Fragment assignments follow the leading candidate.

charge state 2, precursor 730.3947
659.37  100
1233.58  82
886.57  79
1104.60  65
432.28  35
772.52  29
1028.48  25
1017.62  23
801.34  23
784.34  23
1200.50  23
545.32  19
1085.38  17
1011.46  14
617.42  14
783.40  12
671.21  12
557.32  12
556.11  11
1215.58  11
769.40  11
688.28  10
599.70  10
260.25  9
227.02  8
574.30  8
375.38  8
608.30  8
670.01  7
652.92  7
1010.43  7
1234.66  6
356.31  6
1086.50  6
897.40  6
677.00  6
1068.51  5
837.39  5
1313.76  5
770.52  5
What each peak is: {"260.25": "y2", "375.38": "y3", "432.28": "y4", "545.32": "y5", "659.37": "y6", "772.52": "y7", "886.57": "y8", "1017.62": "y9", "1104.60": "y10", "1233.58": "y11", "617.42": "y11(2+)", "227.02": "b2", "356.31": "b3", "574.30": "b5", "688.28": "b6", "801.34": "b7", "1028.48": "b9", "1085.38": "b10", "1200.50": "b11", "1313.76": "b12", "1215.58": "y11-H2O", "608.30": "y11-H2O(2+)", "556.11": "b5-H2O", "671.21": "b6-NH3", "783.40": "b7-H2O", "784.34": "b7-NH3", "897.40": "b8-H2O", "1010.43": "b9-H2O", "1011.46": "b9-NH3", "1068.51": "b10-NH3", "1234.66": "y11 M+1"}
Best hit: LIESMNINIGDLK
P(correct): 99%
Other contenders: nothing close
Modified residues: none
Matched intensity: 91%
Cleavages seen: 11 of 12
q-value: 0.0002
Taxon: Bacillus subtilis
Measured neutral mass: 1458.775 Da

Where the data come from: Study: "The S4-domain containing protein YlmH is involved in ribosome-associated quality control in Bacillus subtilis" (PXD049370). The sample originates from Bacillus subtilis subsp. subtilis str. 168. Peptides were generated by digestion with trypsin. Which instrument? Q Exactive Plus. Fragment masses are of low resolution, good to about 0.5 m/z.